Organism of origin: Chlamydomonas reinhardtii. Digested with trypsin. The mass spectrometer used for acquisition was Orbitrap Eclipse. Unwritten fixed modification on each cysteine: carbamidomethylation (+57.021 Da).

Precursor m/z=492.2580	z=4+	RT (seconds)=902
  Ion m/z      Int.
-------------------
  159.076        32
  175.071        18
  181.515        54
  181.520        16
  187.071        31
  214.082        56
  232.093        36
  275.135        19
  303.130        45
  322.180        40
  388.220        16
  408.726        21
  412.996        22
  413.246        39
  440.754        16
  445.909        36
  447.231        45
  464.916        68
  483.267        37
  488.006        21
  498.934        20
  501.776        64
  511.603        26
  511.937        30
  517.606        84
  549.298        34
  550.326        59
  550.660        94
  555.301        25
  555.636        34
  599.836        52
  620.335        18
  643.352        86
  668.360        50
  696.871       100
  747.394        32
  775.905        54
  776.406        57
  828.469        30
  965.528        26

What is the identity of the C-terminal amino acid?
Arginine, R.

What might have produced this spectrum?
SSGALGTGPSSVHGKPVAGGSR
Probability correct: 99%

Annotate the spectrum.
y5+ at 447.23, y7+ at 643.35, y7++ at 322.18, y9+ at 828.47, y10+ at 965.53, y10++ at 483.27, y14++ at 668.36, y14+++ at 445.91, y15++ at 696.87, y15+++ at 464.92, y16++ at 747.39, y17++ at 775.91, y17+++ at 517.61, y18+++ at 555.30, b2+ at 175.07, b3+ at 232.09, b4+ at 303.13, b3-H2O+ at 214.08, a4+ at 275.14, precursor-NH3++++ at 488.01, internal-GT at 159.08, y18+++ M+1 at 555.64, y17++ M+1 at 776.41